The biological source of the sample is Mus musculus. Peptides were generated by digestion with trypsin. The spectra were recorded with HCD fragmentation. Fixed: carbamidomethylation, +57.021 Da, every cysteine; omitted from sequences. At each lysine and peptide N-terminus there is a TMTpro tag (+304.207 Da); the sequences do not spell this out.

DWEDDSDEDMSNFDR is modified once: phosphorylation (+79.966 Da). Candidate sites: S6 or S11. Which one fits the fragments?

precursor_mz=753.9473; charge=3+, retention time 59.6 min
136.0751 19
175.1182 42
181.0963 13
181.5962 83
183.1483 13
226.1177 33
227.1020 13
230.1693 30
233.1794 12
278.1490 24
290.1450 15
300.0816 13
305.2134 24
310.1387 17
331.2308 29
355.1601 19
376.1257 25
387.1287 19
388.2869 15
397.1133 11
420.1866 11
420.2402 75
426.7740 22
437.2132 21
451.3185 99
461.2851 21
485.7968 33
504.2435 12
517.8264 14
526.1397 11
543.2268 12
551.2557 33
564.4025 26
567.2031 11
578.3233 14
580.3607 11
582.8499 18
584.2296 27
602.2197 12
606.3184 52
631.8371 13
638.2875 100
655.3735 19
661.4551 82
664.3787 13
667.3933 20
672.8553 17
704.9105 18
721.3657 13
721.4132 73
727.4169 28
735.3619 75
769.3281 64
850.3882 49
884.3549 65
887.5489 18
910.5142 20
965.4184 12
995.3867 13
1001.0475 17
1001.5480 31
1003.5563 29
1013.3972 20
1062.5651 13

S6 bears the modification, and the peptide is DWEDDS(+79.97)DEDMSNFDR. Localization to S6 is in line with y5 at 638.2875, y6 at 769.3281 and y7 at 884.3549; localization to S11 is not.

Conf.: 99%
Assigned peaks: 175.1182 y1, 290.1450 y2, 437.2132 y3, 551.2557 y4, 638.2875 y5, 769.3281 y6, 884.3549 y7, 1013.3972 y8, 420.2402 b1, 606.3184 b2, 735.3619 b3, 850.3882 b4, 965.4184 b5, 420.1866 y3-NH3, 995.3867 y8-H2O, 578.3233 a2, 305.2134 tag ion